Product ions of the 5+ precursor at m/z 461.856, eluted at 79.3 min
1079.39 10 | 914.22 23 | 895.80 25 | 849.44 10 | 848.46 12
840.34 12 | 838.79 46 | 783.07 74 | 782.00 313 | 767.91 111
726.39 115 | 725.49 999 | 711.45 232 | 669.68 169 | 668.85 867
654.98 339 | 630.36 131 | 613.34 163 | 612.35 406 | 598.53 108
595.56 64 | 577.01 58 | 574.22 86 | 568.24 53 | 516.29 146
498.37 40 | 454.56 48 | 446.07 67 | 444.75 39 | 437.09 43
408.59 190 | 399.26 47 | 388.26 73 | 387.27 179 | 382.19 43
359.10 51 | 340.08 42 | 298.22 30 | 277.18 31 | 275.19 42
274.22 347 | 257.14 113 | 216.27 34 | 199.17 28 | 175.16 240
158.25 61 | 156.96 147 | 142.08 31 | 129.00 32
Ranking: {"GMNRDDRIHGALLILNELVR": 0.99}
PTMs: none; Backbone bonds with an ion: 11 of 19; Source protein: Serine/threonine-protein kinase mTOR (Mtor, Q9JLN9); Species: Mus musculus
Assigned peaks:
1079.39 10 (unknown) | 914.22 23 (unknown) | 895.80 25 (unknown) | 849.44 10 (unknown) | 848.46 12 (unknown)
840.34 12 (unknown) | 838.79 46 (unknown) | 783.07 74 (unknown) | 782.00 313 (b14^2+) | 767.91 111 (unknown)
726.39 115 (unknown) | 725.49 999 (b13^2+) | 711.45 232 (b19^3+) | 669.68 169 (unknown) | 668.85 867 (b12^2+)
654.98 339 (unknown) | 630.36 131 (y5) | 613.34 163 (unknown) | 612.35 406 (b11^2+) | 598.53 108 (unknown)
595.56 64 (unknown) | 577.01 58 (b10^2+) | 574.22 86 (b5) | 568.24 53 (unknown) | 516.29 146 (y4)
498.37 40 (y4-H2O) | 454.56 48 (unknown) | 446.07 67 (unknown) | 444.75 39 (unknown) | 437.09 43 (unknown)
408.59 190 (b11^3+) | 399.26 47 (unknown) | 388.26 73 (unknown) | 387.27 179 (y3) | 382.19 43 (unknown)
359.10 51 (unknown) | 340.08 42 (unknown) | 298.22 30 (unknown) | 277.18 31 (unknown) | 275.19 42 (unknown)
274.22 347 (y2) | 257.14 113 (y2-NH3) | 216.27 34 (unknown) | 199.17 28 (unknown) | 175.16 240 (y1)
158.25 61 (unknown) | 156.96 147 (unknown) | 142.08 31 (unknown) | 129.00 32 (unknown)

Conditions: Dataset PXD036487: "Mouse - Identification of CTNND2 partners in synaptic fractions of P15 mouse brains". The origin of the sample is Mus musculus. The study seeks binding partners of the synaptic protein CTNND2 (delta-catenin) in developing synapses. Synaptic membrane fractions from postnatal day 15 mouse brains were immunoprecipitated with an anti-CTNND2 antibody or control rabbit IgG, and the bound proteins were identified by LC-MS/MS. Recorded for this sample: strain: Swiss; material: brain synaptic membrane fraction; time: postnatal day 15. The protease used was trypsin. Mass spectrometer Orbitrap Fusion, fragmentation HCD. Fragment masses are of low resolution, good to about 0.5 m/z.